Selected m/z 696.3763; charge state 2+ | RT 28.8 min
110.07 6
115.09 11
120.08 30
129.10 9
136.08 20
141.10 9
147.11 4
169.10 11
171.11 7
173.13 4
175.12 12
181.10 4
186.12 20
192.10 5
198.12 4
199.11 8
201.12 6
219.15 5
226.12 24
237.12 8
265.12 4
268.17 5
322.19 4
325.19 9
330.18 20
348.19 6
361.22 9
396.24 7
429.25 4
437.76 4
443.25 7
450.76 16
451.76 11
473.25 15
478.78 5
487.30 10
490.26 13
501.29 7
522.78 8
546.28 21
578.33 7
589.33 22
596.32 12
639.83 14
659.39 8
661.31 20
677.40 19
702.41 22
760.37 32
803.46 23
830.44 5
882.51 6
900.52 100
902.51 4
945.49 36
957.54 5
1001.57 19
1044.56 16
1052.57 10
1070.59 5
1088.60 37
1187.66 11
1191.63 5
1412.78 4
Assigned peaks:
175.12	y1 +R
322.19	y2 +F
546.28	y4 +SH
661.31	y5 +D
760.37	y6 +V
945.49	y7 +K[+57.0215]
473.25	y7++
1044.56	y8 +V
522.78	y8++
1191.63	y9 +F
596.32	y9++
639.83	y10++ +S
201.12	b2 +LS
348.19	b3 +F
330.18	b3-H2O
429.25	b4-H2O
173.13	a2
110.07	imm H
120.08	imm F
Peptide call: LSFVK[+57.0215]VDSHFR (strong)
Monoisotopic mass: 1390.7357 Da
Precursor error: +1.7 ppm
Matched intensity: 33%
Backbone bonds with an ion: 9 of 10
Measured neutral mass: 1390.738 Da

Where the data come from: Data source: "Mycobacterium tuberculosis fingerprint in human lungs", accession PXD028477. Species in the dataset: Homo sapiens and Mycobacterium tuberculosis H37Rv. Recorded for this sample: material: exhaled breath condensate; extract: total protein, trypsin digest. The digesting enzyme was trypsin. The peptides were measured on Q Exactive HF-X.